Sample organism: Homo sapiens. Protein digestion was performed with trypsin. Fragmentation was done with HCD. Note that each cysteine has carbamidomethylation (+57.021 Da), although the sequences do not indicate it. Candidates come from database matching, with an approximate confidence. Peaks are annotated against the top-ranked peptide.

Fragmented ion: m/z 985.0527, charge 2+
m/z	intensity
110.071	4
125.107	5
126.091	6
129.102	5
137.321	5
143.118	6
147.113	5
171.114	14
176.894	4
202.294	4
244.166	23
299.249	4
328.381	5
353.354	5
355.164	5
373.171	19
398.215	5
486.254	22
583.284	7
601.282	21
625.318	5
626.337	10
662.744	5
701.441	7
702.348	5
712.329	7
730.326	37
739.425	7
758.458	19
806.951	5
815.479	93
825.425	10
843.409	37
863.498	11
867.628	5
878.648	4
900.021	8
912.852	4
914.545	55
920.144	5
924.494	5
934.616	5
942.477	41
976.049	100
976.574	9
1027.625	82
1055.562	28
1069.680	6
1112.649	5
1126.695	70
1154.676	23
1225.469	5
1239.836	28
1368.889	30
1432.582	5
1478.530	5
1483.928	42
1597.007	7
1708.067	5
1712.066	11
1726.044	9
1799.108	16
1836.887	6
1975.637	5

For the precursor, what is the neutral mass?
A neutral mass of 1968.091 Da follows from (m/z − 1.00728) × 2.

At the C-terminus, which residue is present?
Lysine, written K.

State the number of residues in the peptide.
18 residues in total.

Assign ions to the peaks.
147.11: y1, 244.17: y2, 701.44: y6, 758.46: y7, 815.48: y8, 914.55: y9, 1027.63: y10, 1126.70: y11, 171.11: b1, 373.17: b3, 486.25: b4, 601.28: b5, 730.33: b6, 843.41: b7, 942.48: b8, 1055.56: b9, 129.10: y1-H2O, 355.16: b3-H2O, 626.34: b12-NH3++, 143.12: a1, 976.05: p-H2O++

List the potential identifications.
- (ac)-KSDIDEIVLVGGSTRIPK (confidence 98%)

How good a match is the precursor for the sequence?
m/z (calc) = 985.0519; error = +0.9 ppm.